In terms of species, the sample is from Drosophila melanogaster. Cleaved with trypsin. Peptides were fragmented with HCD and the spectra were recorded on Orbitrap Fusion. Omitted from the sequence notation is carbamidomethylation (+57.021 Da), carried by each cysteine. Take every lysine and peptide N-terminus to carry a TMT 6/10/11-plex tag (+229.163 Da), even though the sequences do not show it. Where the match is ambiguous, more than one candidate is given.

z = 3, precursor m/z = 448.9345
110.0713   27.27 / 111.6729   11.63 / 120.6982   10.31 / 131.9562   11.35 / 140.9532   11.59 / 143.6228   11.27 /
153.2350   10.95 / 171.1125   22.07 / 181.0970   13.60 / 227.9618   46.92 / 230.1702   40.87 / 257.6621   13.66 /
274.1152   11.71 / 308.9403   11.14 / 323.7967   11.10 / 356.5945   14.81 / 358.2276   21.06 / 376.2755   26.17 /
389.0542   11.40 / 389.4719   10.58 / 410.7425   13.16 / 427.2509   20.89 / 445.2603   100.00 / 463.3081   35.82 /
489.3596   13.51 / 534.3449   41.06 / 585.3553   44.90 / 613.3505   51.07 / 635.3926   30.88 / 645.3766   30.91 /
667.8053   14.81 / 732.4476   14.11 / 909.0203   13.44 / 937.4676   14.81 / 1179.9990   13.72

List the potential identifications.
{"GASPAPTASK": "near certain"}

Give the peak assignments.
b3 445.26; b5 613.35; a5 585.36; y3 534.34; whole tag 230.17; y2 463.31; y4 635.39; y1 376.28; b2 358.23; b3-H2O 427.25; y5 732.45

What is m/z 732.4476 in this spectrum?
m/z 732.4476: y5, the last 5 residues (PTASK), charge 1+.

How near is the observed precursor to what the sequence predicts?
The theoretical value, m/z 448.9344, yields a relative error of +0.2 ppm.

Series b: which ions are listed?
b2, b3 and b5.

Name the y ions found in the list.
y1, y2, y3, y4 and y5.